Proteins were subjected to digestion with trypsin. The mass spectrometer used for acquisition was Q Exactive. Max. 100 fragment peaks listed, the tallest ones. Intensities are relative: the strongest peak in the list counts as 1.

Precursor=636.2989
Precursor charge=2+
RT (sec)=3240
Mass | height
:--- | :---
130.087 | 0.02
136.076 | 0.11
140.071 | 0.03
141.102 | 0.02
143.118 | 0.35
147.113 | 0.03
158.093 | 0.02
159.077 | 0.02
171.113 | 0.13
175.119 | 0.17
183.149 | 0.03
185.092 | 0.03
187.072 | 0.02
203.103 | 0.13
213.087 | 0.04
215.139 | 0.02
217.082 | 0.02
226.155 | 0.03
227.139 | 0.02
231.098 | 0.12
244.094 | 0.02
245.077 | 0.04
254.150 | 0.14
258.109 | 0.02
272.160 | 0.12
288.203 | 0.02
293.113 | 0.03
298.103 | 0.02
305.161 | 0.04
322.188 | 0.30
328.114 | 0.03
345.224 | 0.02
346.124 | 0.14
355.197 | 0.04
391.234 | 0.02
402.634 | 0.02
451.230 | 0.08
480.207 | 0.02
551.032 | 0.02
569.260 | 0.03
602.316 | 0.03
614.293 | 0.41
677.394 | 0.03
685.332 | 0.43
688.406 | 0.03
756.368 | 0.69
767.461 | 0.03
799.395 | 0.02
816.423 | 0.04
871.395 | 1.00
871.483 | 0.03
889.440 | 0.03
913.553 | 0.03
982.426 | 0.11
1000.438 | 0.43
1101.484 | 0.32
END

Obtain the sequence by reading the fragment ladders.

With m/z 636.2989 and charge 2+, the precursor has a neutral mass of 1270.583 Da.

y series, C-terminal end first, starting from the mass of water plus a proton (19.018):
y1 175.119: +156.101 = R
y2 322.188: +147.069 = F
y3 451.230: +129.042 = E
y4 614.293: +163.063 = Y
y5 685.332: +71.039 = A
y6 756.368: +71.036 = A
y7 871.395: +115.027 = D
y8 1000.438: +129.043 = E
y9 1101.484: +101.046 = T
Last y ion to whole peptide (MH+): 170.11 = a gap that may be A + V, or G + L/I (this step gives no order)

b ladder, read from the N-terminal end, beginning with a proton (1.007):
b2 171.113: +170.106 = a gap that may be A + V, or G + L/I (this step gives no order)
b3 272.160: +101.047 = T

Combined: [170.106 Da]TEDAAYEFR. These steps give only the mass of each gap.

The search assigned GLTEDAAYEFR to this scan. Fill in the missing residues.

Gap 170.106 -> GL (170.106)
The peptide's calculated mass is 1270.583 Da.

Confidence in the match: 0.99
Fragment ions:
136.076  immonium Y
143.118  a2
158.093  y1-NH3
159.077  int(DA-CO)
171.113  b2
175.119  y1
187.072  int(DA)
203.103  int(TE-CO)
213.087  int(TE-H2O)
215.139  int(LT)
217.082  int(ED-CO)
231.098  int(TE)
245.077  int(ED)
254.150  b3-H2O
258.109  int(DAA)
272.160  b3
293.113  int(YE)
305.161  y2-NH3
322.188  y2
328.114  int(TED-H2O)
346.124  int(TED)
451.230  y3
569.260  b6-H2O
614.293  y4
685.332  y5
756.368  y6
871.395  y7
982.426  y8-H2O
1000.438  y8
1101.484  y9